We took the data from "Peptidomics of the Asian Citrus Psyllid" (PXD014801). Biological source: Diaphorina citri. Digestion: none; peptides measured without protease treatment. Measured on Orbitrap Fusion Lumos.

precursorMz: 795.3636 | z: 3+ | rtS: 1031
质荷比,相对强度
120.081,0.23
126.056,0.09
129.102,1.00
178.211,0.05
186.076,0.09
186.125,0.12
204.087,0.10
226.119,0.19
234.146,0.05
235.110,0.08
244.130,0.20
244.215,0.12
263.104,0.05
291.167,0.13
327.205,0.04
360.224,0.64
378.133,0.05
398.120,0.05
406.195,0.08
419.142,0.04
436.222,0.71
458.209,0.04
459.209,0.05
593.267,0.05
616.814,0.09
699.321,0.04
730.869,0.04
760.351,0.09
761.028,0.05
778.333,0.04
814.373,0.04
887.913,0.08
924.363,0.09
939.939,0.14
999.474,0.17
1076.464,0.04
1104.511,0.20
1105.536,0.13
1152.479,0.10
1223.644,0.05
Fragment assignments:
234.146,y2 +KS
291.167,y3 +G
406.195,y4 +D
778.333,y7 +QED
616.814,y11^2
730.869,y13^2 +ID
939.939,y17^2
263.104,b2 +FD
378.133,b3 +D
593.267,b5 +KS
924.363,b8 +SED
1152.479,b10 +ID
887.913,y16-17^2
235.110,a2
327.205,int KPT
419.142,int SSED
120.081,Imm-F
Sequence: FDDKSSEDIDKPTKQEDDGKS
Est. probability: 0.99
Modifications: none
Elemental formula: C98H154N26O43
Theoretical neutral mass: 2383.0663 Da
Mass error: +1.1 ppm
Share of listed intensity explained: 24%
Bond coverage: 10 of 20
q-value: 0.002
Protein match: Uncharacterized protein LOC103510915 (LOC103510915, A0A3Q0IWI7)
Protein positions: 296-316
Organism: Diaphorina citri
Neutral mass: 2383.069 Da